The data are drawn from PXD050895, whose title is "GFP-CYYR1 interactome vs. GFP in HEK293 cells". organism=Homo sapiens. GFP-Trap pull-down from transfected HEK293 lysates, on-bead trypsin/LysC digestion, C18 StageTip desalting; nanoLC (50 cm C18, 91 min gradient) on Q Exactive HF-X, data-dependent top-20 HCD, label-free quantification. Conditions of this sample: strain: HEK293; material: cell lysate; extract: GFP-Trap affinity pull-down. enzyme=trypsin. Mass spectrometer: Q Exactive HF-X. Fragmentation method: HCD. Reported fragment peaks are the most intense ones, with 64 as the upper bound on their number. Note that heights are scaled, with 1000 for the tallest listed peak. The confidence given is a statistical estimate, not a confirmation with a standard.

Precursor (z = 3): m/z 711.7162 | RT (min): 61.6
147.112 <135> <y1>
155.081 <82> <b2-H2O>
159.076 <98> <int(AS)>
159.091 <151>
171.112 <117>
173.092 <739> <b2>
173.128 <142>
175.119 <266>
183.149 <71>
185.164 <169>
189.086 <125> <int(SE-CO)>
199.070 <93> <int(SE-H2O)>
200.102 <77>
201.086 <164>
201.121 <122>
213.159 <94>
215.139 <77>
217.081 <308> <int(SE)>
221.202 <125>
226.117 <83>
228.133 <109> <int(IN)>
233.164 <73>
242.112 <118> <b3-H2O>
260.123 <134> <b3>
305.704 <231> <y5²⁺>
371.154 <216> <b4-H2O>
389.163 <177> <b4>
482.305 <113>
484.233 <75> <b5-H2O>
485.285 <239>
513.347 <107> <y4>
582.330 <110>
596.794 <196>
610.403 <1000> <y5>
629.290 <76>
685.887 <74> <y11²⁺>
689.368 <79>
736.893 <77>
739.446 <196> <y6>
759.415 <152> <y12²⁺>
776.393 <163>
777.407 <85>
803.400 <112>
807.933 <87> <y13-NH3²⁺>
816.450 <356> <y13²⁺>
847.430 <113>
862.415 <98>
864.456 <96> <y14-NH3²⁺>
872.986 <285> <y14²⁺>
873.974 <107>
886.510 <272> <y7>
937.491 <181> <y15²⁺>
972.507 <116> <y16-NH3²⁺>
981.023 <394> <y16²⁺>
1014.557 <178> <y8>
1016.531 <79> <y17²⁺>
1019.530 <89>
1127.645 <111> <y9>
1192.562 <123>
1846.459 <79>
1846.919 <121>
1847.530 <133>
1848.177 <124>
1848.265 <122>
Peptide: TASEINFDKLQFEPPLRK
Est. probability: 0.99
Other candidates: nothing close
Molecular formula: C97H153N25O29
Calculated mass: 2132.1266 Da